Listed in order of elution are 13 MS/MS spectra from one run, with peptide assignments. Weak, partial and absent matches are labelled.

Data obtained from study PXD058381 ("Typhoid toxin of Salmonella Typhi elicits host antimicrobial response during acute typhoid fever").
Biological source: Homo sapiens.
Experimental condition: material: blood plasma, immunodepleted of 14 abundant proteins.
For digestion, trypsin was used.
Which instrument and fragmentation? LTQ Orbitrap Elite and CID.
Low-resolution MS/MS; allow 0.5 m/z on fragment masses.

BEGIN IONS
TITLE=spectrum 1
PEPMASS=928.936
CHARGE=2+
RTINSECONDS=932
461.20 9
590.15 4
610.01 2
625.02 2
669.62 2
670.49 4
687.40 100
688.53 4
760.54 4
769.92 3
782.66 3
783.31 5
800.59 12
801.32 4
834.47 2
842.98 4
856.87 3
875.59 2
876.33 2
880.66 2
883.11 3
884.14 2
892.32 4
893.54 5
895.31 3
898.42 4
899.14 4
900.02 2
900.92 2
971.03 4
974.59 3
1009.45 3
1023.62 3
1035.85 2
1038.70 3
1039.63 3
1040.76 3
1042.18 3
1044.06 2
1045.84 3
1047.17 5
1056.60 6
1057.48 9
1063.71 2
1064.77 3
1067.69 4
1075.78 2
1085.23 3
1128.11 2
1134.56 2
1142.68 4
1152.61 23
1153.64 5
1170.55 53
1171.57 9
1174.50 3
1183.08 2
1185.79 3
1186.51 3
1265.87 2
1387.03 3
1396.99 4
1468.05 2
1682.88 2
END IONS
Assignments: 461.20 [y4], 687.40 [y6], 800.59 [y7], 1056.60 [y9], 1185.79 [y10], 842.98 [y15^2], 893.54 [y16^2], 801.32 [b8], 1057.48 [b10], 1170.55 [b11], 1682.88 [b16], 783.31 [b8-18], 1152.61 [b11-18], 688.53 [y6 13C], 1171.57 [b11 13C]
Interpretation: ATED(-h2o)EGSEQKIPEATNR
Match probability: 0.45
Other contenders: ATEDEGS(-h2o)EQKIPEATNR, probability 0.20; ATEDE(-h2o)GSEQKIPEATNR, probability 0.10; ATE(-h2o)DEGSEQKIPEATNR, probability 0.05; something else, probability 0.20
Same sequence; the site is what is uncertain.

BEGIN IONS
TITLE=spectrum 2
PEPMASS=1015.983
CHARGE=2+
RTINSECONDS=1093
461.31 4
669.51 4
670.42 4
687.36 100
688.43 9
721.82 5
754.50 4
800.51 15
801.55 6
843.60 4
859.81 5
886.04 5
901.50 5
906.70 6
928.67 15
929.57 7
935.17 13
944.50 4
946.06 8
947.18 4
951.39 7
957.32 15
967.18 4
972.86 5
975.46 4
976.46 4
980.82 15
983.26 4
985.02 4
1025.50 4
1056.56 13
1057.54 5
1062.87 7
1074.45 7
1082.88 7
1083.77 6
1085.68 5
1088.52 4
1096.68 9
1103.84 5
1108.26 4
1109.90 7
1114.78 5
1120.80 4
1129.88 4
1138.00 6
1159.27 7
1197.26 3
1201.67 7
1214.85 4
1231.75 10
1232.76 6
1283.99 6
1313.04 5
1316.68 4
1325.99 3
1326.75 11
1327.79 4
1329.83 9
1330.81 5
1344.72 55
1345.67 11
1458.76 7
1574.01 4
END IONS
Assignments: 461.31 [y4], 687.36 [y6], 800.51 [y7], 928.67 [y8], 1056.56 [y9], 1329.83 [y12], 1458.76 [y13], 975.46 [b9], 1231.75 [b11], 1344.72 [b12], 669.51 [y6-18], 670.42 [y6-17], 957.32 [b9-18], 1326.75 [b12-18], 1316.68 [a12], 688.43 [y6 13C], 801.55 [y7 13C], 929.57 [y8 13C], 1057.54 [y9 13C], 1232.76 [b11 13C], 1330.81 [y12 13C], 1345.67 [b12 13C]
Interpretation: (fo)-KATEDEGSEQKIPEATNR
Match probability: 0.70
Other contenders: K(fo)ATEDEGSEQKIPEATNR, probability 0.10; something else, probability 0.20
Same sequence; the site is what is uncertain.

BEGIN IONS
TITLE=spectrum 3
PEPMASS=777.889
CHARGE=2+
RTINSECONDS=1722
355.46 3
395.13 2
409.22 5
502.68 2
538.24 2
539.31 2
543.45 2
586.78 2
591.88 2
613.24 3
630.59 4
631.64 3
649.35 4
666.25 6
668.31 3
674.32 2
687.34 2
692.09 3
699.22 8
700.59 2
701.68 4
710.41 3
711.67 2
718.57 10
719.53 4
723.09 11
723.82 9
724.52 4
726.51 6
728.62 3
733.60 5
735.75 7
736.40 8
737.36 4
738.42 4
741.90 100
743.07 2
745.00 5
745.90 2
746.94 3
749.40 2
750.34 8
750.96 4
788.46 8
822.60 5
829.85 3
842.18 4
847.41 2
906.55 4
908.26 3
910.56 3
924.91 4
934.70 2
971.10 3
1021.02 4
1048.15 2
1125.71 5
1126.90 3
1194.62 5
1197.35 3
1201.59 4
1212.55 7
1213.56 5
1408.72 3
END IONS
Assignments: 699.22 [b6], 910.56 [b8], 1125.71 [b10], 1212.55 [b11], 1408.72 [b13], 1194.62 [b11-18], 1126.90 [b10 13C], 1213.56 [b11 13C]
Interpretation: (fo)-GLRPSC(cam)PNSQSPVK
Match probability: 0.55
Other contenders: GLRPS(fo)C(cam)PNSQSPVK, probability 0.10; something else, probability 0.35
Same sequence; the site is what is uncertain.

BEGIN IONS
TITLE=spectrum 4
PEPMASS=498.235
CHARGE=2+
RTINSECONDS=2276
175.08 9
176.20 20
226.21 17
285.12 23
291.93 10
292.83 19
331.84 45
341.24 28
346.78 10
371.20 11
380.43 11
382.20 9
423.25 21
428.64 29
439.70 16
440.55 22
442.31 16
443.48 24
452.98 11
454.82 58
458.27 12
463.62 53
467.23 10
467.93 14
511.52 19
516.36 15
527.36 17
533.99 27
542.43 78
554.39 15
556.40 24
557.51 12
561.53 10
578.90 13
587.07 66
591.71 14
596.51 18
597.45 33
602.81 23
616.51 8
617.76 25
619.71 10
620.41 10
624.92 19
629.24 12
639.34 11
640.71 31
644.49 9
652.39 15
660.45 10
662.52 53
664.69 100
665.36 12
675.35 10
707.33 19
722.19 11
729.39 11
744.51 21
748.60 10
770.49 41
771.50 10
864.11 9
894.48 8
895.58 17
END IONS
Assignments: 175.08 [y1], 423.25 [y3], 554.39 [y4], 770.49 [y6], 226.21 [b2], 442.31 [b4], 771.50 [y6 13C]
Interpretation: PQTDMTFR
Match probability: 0.30
Other contenders: something else, probability 0.70

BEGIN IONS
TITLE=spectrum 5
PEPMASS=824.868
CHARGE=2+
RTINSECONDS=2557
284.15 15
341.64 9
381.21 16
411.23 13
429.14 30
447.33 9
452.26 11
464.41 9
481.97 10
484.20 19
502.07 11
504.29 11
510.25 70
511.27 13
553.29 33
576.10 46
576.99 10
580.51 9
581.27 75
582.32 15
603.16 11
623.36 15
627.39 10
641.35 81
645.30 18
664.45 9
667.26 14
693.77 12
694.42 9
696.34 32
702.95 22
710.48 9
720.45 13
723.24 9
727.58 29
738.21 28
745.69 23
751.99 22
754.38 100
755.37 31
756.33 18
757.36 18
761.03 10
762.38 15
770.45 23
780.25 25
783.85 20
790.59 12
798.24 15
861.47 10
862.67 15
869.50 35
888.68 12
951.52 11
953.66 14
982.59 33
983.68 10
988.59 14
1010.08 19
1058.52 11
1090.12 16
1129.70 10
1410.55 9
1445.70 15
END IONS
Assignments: 447.33 [y4], 504.29 [y5], 641.35 [y6], 756.33 [y7], 869.50 [y8], 982.59 [y9], 1129.70 [y10], 645.30 [y11^2], 702.95 [y12^2], 667.26 [b5], 780.25 [b6], 1445.70 [b12], 751.99 [b13^2], 623.36 [y6-18], 502.07 [b4-18], 983.68 [y9 13C]
Interpretation: (fo)-SEDC(cam)FILDHGKDGK
Match probability: 0.75
Other contenders: S(fo)EDC(cam)FILDHGKDGK, probability 0.10; something else, probability 0.15
Same sequence; the site is what is uncertain.

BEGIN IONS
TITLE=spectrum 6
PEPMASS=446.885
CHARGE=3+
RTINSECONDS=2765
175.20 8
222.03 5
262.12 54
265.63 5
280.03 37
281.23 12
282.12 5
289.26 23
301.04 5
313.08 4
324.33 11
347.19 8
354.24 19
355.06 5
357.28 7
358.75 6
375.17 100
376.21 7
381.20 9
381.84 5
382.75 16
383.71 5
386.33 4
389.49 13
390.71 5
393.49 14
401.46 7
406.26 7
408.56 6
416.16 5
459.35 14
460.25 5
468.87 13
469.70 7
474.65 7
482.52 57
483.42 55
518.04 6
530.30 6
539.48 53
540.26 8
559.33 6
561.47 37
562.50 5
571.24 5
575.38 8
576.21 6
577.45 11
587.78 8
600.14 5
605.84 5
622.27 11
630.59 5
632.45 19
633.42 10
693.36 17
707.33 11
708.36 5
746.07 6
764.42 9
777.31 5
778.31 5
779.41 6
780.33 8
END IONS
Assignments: none made
Interpretation: no confident match

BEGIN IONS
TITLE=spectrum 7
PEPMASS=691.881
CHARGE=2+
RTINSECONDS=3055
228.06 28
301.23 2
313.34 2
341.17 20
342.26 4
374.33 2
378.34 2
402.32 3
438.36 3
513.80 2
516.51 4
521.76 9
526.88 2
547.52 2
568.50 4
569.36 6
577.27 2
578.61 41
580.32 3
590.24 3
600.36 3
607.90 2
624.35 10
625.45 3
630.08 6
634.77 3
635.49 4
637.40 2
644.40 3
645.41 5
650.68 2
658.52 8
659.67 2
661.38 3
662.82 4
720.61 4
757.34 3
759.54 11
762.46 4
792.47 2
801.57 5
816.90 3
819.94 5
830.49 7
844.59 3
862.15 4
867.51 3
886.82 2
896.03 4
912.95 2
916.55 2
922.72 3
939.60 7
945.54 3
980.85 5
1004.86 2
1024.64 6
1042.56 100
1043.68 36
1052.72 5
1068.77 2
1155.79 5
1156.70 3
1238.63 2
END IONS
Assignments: 658.52 [y6], 759.54 [y7], 830.49 [y8], 945.54 [y9], 1042.56 [y10], 521.76 [y10^2], 1155.79 [y11], 578.61 [y11^2], 228.06 [b2], 341.17 [b3], 438.36 [b4], 624.35 [b6], 1052.72 [b10], 625.45 [b6 13C], 659.67 [y6 13C], 1043.68 [y10 13C], 1156.70 [y11 13C]
Interpretation: (fo)-AKLPDATPTELAK
Match probability: 0.80
Other contenders: AK(fo)LPDATPTELAK, probability 0.05; something else, probability 0.15
Same sequence; the site is what is uncertain.

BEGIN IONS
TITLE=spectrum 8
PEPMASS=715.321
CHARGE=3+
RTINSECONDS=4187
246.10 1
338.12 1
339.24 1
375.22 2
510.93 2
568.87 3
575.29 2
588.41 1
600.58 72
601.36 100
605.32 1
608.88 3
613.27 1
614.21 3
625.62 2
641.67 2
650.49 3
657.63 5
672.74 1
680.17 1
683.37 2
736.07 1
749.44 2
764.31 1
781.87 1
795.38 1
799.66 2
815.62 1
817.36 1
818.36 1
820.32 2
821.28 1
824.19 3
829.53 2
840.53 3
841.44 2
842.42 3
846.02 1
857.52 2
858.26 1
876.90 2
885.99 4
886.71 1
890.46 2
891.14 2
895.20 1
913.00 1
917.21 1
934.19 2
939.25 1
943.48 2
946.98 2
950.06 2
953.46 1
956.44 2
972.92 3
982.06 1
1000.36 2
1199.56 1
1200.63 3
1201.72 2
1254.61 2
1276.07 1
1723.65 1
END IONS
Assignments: none made
Interpretation: none found

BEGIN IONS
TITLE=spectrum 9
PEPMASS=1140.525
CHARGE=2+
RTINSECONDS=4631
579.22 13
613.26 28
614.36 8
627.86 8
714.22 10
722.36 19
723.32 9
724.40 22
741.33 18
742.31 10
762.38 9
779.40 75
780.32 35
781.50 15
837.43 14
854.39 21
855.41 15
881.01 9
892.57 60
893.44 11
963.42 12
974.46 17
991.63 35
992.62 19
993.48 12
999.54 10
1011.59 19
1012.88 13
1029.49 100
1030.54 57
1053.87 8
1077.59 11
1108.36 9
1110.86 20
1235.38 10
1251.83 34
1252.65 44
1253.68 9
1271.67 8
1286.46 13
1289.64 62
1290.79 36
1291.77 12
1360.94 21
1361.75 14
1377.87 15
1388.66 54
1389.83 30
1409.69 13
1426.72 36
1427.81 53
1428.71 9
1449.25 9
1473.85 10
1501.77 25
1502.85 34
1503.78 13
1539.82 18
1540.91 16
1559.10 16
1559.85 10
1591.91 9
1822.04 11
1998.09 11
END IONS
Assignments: 722.36 [y6], 779.40 [y7], 892.57 [y8], 1029.49 [y9], 1289.64 [y11], 1426.72 [y12], 1539.82 [y13], 613.26 [b5], 741.33 [b6], 854.39 [b7], 991.63 [b8], 1388.66 [b11], 1501.77 [b12], 1271.67 [y11-18], 1409.69 [y12-17], 724.40 [b6-17], 837.43 [b7-17], 974.46 [b8-17], 963.42 [a8], 614.36 [b5 13C], 742.31 [b6 13C], 780.32 [y7 13C], 855.41 [b7 13C], 893.44 [y8 13C], 992.62 [b8 13C], 1030.54 [y9 13C], 1290.79 [y11 13C], 1389.83 [b11 13C], 1540.91 [y13 13C]
Interpretation: C(cam)LNN(-nh3)QQLHFLHIGSC(cam)QDGR
Match probability: 0.25
Other contenders: C(cam)LN(-nh3)NQQLHFLHIGSC(cam)QDGR, probability 0.25; C(cam)LNNQ(-nh3)QLHFLHIGSC(cam)QDGR, probability 0.10; C(cam)LNNQQ(-nh3)LHFLHIGSC(cam)QDGR, probability 0.05; something else, probability 0.35
Same sequence; the site is what is uncertain.

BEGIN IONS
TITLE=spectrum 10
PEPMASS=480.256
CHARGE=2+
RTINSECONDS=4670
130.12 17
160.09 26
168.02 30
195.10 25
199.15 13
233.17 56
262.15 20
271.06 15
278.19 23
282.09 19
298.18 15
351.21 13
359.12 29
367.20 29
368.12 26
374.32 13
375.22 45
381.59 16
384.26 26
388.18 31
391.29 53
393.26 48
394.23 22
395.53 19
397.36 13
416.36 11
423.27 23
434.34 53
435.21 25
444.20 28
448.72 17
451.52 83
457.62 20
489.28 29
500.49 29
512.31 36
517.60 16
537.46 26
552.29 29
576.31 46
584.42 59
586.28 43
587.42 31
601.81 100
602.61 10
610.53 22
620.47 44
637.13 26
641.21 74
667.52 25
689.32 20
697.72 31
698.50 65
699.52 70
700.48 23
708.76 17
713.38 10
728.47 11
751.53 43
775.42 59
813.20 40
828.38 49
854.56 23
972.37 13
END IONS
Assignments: 262.15 [y2], 375.22 [y3], 576.31 [y5], 689.32 [y6], 271.06 [b2], 384.26 [b3], 698.50 [b6], 130.12 [a1 or y1-17]
Interpretation: (fo)-EILNSLDK
Match probability: 0.40
Other contenders: something else, probability 0.60

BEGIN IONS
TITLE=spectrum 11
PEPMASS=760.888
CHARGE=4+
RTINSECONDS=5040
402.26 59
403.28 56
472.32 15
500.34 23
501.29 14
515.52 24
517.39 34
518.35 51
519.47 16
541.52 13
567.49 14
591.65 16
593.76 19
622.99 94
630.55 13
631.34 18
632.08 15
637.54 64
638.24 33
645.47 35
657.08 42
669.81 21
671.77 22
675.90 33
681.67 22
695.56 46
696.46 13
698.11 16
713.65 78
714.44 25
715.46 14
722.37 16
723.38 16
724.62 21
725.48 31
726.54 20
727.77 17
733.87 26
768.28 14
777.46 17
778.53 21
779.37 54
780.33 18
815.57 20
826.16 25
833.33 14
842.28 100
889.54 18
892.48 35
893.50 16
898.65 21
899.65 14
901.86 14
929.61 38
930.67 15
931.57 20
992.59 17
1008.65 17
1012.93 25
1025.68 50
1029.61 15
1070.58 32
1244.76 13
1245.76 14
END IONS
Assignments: none made
Interpretation: unknown

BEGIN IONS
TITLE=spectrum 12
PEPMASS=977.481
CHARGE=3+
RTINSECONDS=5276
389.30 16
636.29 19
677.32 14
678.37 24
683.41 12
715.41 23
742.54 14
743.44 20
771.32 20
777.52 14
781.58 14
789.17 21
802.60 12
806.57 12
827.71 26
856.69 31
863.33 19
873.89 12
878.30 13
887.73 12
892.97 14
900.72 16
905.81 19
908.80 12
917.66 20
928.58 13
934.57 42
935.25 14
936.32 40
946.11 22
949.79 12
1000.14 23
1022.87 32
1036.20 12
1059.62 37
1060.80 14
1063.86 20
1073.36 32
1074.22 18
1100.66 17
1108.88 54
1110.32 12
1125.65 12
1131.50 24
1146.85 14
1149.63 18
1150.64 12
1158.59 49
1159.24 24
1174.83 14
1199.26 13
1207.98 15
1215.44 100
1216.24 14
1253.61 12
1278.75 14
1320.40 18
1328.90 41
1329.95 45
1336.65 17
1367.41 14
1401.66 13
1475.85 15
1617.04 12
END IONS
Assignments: 1131.50 [y10], 1278.75 [y11], 1073.36 [y18^2], 1108.88 [y19^2], 1158.59 [y20^2], 1215.44 [y21^2], 1328.90 [y23^2], 389.30 [b3], 900.72 [b15^2], 936.32 [b16^2]
Interpretation: IC(cam)DLLVANNHFAHFFAPQNLTN(deam)MNK
Match probability: 0.20
Other contenders: IC(cam)DLLVANNHFAHFFAPQN(deam)LTNMNK, probability 0.20; IC(cam)DLLVANNHFAHFFAPQNLTNMN(deam)K, probability 0.15; IC(cam)DLLVANNHFAHFFAPQ(deam)NLTNMNK, probability 0.05; something else, probability 0.40
Same sequence; the site is what is uncertain.

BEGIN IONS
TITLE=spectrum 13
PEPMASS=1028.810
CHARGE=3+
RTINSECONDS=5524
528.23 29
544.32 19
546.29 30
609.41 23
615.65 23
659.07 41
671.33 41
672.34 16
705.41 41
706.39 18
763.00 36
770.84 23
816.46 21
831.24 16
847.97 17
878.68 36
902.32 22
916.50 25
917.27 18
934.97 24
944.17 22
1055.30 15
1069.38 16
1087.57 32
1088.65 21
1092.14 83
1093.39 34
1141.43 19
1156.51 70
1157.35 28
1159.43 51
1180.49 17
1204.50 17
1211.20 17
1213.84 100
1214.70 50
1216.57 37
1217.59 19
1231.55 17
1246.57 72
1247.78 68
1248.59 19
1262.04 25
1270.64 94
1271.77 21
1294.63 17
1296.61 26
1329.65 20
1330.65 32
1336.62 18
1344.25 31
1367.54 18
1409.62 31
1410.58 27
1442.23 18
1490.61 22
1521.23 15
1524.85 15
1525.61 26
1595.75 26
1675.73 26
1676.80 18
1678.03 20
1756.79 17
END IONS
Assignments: 916.50 [y7], 1159.43 [y9], 1246.57 [y10], 1409.62 [y11], 705.41 [y11^2], 763.00 [y12^2], 1595.75 [y13], 878.68 [y14^2], 934.97 [y15^2], 1092.14 [y18^2], 1156.51 [y19^2], 1204.50 [y20^2], 902.32 [b8], 1087.57 [b10], 544.32 [b10^2], 1216.57 [b11], 1329.65 [b12], 1675.73 [b15], 546.29 [b5-18], 1088.65 [b10 13C], 1217.59 [b11 13C], 1410.58 [y11 13C], 1676.80 [b15 13C]
Interpretation: ELSSFID(-h2o)KGQELC(cam)ADYSENTFTEYKK
Match probability: 0.30
Other contenders: ELSS(-h2o)FIDKGQELC(cam)ADYSENTFTEYKK, probability 0.25; ELS(-h2o)SFIDKGQELC(cam)ADYSENTFTEYKK, probability 0.25; E(-h2o)LSSFIDKGQELC(cam)ADYSENTFTEYKK, probability 0.10
Same sequence; the site is what is uncertain.